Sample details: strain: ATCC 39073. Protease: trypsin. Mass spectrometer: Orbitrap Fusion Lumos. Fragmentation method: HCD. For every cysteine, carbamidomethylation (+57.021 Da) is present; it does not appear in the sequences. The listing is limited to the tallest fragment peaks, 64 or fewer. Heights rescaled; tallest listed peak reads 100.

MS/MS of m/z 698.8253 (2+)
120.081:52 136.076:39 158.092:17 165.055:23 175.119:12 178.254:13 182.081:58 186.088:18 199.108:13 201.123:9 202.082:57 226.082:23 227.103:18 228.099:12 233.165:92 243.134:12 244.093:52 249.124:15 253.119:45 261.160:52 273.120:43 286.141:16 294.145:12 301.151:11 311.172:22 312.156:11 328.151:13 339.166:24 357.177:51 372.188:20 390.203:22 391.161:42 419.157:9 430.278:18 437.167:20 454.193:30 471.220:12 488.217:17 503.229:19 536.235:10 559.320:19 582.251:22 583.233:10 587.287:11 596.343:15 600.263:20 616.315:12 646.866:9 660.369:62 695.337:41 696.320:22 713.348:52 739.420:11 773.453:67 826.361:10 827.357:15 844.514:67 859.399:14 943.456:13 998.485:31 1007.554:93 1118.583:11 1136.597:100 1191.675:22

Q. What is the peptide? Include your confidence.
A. ENIDQLMVSNAY
Match probability: 0.99
Close rivals: none close

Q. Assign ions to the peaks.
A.
136.076  immonium Y
182.081  y1
226.082  b2-H2O
244.093  b2
253.119  y2
273.120  internal SNA
301.151  internal VSN
339.166  b3-H2O
357.177  b3
372.188  internal VSNA
437.167  y4-NH3
454.193  y4
471.220  internal NIDQ
488.217  internal DQLM
536.235  y5-NH3
582.251  b5-H2O
583.233  b5-NH3
600.263  b5
695.337  b6-H2O
696.320  b6-NH3
713.348  b6
827.357  b7-NH3
943.456  b8
Likely interfering peptide: FLEYALTELAAR, charge 2, m/z 698.88; its peaks: y1 175.119, b2 261.160, b3 390.203, y4 430.278, y5 559.320, y6 660.369, y7 773.453, y9 1007.554, y10 1136.597